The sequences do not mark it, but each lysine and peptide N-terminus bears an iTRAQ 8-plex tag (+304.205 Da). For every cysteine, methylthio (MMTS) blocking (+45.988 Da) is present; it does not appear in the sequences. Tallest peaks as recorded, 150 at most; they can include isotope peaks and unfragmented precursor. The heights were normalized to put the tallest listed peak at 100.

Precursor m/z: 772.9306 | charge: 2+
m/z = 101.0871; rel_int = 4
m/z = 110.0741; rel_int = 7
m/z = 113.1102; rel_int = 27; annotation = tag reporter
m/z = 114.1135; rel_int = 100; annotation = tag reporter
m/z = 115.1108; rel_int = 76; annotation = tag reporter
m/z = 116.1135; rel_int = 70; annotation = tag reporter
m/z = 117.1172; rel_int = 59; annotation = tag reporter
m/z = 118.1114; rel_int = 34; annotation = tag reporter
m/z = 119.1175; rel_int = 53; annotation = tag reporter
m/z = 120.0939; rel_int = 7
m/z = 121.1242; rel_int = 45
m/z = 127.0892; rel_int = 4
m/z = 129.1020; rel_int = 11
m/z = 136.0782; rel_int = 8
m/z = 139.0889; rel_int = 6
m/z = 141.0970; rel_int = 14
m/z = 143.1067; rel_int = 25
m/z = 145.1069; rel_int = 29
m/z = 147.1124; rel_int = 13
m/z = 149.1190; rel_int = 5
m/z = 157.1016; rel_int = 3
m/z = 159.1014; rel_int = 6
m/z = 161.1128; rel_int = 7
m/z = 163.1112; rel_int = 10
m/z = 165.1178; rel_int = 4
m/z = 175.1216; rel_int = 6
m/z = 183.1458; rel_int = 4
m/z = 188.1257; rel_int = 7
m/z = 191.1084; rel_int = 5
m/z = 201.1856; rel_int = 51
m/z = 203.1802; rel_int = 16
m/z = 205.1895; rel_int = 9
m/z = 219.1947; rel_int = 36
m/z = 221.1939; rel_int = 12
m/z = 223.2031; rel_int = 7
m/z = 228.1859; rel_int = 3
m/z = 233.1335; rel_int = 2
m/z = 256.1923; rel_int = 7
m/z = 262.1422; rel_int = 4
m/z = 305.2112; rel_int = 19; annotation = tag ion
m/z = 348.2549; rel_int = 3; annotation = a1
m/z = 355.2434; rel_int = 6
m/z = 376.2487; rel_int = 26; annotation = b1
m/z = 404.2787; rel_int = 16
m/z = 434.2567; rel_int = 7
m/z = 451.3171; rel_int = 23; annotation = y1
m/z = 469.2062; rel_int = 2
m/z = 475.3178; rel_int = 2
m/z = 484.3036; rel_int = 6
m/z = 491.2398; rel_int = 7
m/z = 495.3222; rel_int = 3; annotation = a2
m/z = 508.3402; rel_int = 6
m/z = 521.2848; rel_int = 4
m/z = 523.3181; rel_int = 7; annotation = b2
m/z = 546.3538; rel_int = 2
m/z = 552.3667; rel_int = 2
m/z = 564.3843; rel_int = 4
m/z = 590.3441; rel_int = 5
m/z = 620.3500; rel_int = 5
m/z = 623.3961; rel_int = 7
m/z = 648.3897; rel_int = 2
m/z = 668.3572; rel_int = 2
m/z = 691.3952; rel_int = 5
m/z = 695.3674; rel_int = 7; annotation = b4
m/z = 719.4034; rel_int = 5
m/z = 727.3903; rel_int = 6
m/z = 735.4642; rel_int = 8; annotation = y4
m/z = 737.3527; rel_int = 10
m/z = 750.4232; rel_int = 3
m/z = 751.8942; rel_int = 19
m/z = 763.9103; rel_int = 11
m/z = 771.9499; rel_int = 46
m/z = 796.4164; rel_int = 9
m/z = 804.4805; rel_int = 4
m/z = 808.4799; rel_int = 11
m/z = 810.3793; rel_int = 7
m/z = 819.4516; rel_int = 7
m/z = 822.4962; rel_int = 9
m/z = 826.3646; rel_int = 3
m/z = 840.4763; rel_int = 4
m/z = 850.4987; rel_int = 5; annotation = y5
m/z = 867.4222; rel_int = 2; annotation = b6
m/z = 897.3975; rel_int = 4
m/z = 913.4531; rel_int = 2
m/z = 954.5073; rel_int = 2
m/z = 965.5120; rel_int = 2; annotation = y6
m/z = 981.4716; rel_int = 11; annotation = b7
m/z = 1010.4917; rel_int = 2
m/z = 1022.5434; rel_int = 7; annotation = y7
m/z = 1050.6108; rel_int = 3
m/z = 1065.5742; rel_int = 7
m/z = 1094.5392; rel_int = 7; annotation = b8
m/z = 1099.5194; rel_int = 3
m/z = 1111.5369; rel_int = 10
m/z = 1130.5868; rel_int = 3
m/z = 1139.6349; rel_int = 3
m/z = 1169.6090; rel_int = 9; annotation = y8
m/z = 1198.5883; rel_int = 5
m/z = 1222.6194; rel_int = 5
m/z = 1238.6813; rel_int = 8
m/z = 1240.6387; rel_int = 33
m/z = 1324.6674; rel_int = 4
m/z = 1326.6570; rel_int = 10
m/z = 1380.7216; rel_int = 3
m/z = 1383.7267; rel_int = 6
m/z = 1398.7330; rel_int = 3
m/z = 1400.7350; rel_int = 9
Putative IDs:
1) AFGDDGNLK (99%)
Modified residues: only the fixed ones; Monoisotopic mass: 1543.8456 Da; Precursor mass error: +0.7 ppm; Share of listed intensity explained: 43%; Order not shown by the fragments: none

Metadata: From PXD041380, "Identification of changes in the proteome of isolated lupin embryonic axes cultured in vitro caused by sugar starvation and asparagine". Organisms in this study: Lupinus albus and Lupinus mutabilis. The study asks how sugar starvation and asparagine feeding change the proteome of lupin embryonic axes, with a focus on lipid breakdown, peroxisomes and autophagy. Embryonic axes of white lupin and Andean lupin were isolated from imbibed seeds and cultured for 96 h in the dark on Heller medium with or without 60 mM sucrose, each with or without 35 mM asparagine. Proteins were compared by multiplexed iTRAQ labelling in three independent experiments. Experimental condition: material: embryonic axes; time: 96 h in vitro culture; medium: Heller medium. Proteins were subjected to digestion with trypsin. The data come from Q Exactive.